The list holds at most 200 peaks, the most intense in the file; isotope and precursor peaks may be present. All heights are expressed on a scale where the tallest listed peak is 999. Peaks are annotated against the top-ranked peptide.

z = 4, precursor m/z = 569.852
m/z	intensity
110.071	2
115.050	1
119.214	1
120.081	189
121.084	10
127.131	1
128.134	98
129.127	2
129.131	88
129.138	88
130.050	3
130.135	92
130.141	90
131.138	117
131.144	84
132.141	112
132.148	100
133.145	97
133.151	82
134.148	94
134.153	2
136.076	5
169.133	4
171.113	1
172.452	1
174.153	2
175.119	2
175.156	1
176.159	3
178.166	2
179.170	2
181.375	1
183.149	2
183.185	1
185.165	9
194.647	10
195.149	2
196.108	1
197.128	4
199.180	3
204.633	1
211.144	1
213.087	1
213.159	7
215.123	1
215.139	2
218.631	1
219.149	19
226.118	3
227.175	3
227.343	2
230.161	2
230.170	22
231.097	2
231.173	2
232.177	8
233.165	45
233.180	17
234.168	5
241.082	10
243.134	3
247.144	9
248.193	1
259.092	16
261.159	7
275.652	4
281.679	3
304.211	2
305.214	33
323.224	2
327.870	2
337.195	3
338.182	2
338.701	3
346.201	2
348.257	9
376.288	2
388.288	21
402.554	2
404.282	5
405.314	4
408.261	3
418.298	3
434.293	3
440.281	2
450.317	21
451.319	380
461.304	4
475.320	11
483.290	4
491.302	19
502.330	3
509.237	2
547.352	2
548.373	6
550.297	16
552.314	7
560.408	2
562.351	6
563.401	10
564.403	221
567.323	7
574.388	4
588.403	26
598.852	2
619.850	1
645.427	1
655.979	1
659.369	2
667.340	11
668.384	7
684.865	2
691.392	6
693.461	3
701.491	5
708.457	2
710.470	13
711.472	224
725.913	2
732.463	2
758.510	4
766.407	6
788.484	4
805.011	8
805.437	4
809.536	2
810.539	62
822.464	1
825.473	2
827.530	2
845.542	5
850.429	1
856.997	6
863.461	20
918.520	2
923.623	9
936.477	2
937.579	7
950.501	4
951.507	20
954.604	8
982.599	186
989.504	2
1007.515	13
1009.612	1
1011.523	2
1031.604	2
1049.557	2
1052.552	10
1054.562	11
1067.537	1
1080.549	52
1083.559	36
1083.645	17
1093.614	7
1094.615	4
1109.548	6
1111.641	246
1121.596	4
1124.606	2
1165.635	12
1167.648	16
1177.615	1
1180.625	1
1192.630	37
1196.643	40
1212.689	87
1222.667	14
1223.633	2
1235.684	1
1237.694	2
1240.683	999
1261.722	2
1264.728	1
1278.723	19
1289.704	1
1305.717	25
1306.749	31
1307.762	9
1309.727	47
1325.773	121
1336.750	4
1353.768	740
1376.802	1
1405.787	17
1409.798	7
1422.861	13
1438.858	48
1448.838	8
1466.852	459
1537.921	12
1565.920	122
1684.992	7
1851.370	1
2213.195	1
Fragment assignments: 120.081 (immonium F) | 121.084 (immonium F iso1) | 127.131 (reporter ion) | 128.134 (reporter ion) | 129.127 (reporter ion) | 129.131 (reporter ion) | 129.138 (reporter ion) | 130.135 (reporter ion) | 130.141 (reporter ion) | 131.138 (reporter ion) | 131.144 (reporter ion) | 132.141 (reporter ion) | 132.148 (reporter ion) | 133.145 (reporter ion) | 133.151 (reporter ion) | 134.148 (reporter ion) | 134.153 (reporter ion) | 185.165 (int. LV-CO) | 199.180 (int. IL-CO) | 213.159 (int. LV) | 215.139 (int. EI-CO) | 219.149 (int. VF-CO) | 227.175 (int. IL) | 231.097 (int. EE-CO) | 233.165 (int. FI-CO) | 234.168 (int. FI-CO iso1) | 241.082 (int. EE-H2O) | 243.134 (int. EI) | 247.144 (int. VF) | 259.092 (int. EE) | 261.159 (int. FI) | 305.214 (cleaved tag) | 408.261 (a1) | 434.293 (y1-NH3) | 451.319 (y1) | 483.290 (b3-NH3(2+)) | 547.352 (int. NK[TMTpro]) | 550.297 (b2) | 562.351 (int. K[TMTpro]E) | 564.403 (y2) | 668.384 (b6-H2O(2+)) | 691.392 (int. K[TMTpro]EE) | 693.461 (y3-H2O) | 711.472 (y3) | 805.437 (int. NK[TMTpro]EE) | 810.539 (y4) | 856.997 (b9(2+)) | 923.623 (y5) | 954.604 (a3) | 982.599 (b3) | 1083.645 (a4) | 1111.641 (b4) | 1212.689 (a5) | 1222.667 (b5-H2O) | 1240.683 (b5) | 1325.773 (a6) | 1336.750 (b6-NH3) | 1353.768 (b6) | 1438.858 (a7) | 1448.838 (b7-H2O) | 1466.852 (b7) | 1537.921 (a8) | 1565.920 (b8)
Match: [TMTpro]-MNK[TMTpro]EEILVFIK[TMTpro] - 99%
Theoretical neutral mass: 2275.3795 Da | Matched intensity: 86% | Bonds covered: 9 of 10 | Organism: Rattus norvegicus | Residues whose order the peaks leave open: M1-N2

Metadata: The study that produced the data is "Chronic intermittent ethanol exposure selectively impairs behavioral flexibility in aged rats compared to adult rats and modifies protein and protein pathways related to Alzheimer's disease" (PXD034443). organism=Rattus norvegicus. Cleavage enzyme: trypsin. The instrument used was Q Exactive HF.